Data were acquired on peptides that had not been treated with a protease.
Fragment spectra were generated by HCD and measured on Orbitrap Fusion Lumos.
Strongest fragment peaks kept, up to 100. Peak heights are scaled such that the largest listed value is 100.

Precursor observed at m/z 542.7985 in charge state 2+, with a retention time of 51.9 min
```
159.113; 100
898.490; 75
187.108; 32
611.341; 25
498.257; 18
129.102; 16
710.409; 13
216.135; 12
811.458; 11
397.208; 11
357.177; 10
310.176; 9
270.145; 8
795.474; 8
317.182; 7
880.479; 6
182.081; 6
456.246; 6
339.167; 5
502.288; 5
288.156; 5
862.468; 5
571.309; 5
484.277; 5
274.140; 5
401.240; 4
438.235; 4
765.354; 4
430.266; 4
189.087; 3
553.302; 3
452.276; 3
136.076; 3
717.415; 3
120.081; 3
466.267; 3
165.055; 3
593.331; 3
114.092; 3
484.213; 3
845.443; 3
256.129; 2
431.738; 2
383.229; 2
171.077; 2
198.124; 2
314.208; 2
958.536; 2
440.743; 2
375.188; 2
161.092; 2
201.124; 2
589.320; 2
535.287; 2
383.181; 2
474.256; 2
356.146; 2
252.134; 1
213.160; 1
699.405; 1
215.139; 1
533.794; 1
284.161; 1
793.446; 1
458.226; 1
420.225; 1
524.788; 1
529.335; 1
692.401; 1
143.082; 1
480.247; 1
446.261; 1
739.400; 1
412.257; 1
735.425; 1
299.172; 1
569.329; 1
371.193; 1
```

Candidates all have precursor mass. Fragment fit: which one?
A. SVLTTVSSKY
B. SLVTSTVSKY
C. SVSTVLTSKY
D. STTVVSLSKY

Answer: C

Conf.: 0.99
Marked peaks: 136.076 = imm. Y | 159.113 = a2 | 161.092 = internal ST-28 | 171.077 = internal ST-18 | 182.081 = y1 | 187.108 = b2 | 189.087 = internal ST | 198.124 = internal SK-18 | 201.124 = internal TV | 213.160 = internal VL | 215.139 = internal LT | 216.135 = internal SK | 256.129 = b3-18 | 270.145 = internal VST-18 | 274.140 = b3 | 288.156 = internal VST | 299.172 = internal TSK-18 | 310.176 = y2 | 314.208 = internal TVL | 317.182 = internal TSK | 357.177 = b4-18 | 375.188 = b4 | 397.208 = y3 | 401.240 = internal STVL | 430.266 = internal LTSK | 440.743 = y8-18^2+ | 446.261 = a5 | 456.246 = b5-18 | 474.256 = b5 | 480.247 = y4-18 | 498.257 = y4 | 533.794 = parent-18^2+ | 569.329 = b6-18 | 593.331 = y5-18 | 611.341 = y5 | 692.401 = y6-18 | 710.409 = y6 | 793.446 = y7-18 | 811.458 = y7 | 880.479 = y8-18 | 898.490 = y8